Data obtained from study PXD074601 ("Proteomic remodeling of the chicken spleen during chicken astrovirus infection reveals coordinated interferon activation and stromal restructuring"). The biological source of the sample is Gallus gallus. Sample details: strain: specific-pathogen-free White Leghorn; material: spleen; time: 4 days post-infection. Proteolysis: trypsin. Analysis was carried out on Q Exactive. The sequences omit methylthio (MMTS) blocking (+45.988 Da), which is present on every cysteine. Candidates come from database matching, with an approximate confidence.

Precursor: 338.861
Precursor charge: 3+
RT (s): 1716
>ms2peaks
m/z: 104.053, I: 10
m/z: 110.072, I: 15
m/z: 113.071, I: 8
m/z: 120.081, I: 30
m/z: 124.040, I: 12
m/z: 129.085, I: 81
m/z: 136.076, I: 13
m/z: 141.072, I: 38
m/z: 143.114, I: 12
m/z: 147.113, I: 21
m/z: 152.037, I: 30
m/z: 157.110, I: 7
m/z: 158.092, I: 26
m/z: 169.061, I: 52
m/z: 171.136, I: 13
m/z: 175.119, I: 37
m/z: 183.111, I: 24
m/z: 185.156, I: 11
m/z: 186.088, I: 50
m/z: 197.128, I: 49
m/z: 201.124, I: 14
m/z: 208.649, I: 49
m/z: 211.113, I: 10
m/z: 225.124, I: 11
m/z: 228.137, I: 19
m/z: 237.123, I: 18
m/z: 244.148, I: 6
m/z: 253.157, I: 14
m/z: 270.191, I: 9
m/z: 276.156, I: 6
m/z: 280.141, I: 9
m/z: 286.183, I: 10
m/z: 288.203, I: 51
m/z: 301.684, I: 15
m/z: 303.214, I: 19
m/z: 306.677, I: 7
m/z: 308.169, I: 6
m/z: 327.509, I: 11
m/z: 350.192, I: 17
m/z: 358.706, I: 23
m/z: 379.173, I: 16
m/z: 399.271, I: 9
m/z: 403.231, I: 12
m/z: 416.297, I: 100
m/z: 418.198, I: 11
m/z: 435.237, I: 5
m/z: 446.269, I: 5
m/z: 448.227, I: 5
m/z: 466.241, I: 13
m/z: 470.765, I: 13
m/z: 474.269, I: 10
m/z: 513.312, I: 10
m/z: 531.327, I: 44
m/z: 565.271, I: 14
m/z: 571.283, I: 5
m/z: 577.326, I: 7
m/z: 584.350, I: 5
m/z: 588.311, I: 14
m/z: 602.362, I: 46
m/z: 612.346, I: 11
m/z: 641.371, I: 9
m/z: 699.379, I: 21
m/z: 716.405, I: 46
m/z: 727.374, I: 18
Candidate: GQLNADLRK [very strong]
Modified residues: none; Formula: C42H75N15O14; Share of listed intensity explained: 43%; Bonds covered: 7 of 8; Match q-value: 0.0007; Residues the ladder does not order: G1-Q2
Peak assignments:
mz,ion
147.113,y1
158.092,a2
169.061,b2-NH3
186.088,b2
228.137,internal LN
270.191,internal LR
301.684,y5 2+
303.214,y2
350.192,y6-NH3 2+
358.706,y6 2+
399.271,y3-NH3
416.297,y3
466.241,b5-H2O
470.765,y8-NH3 2+
513.312,y4-H2O
531.327,y4
584.350,y5-H2O
602.362,y5
699.379,y6-NH3
716.405,y6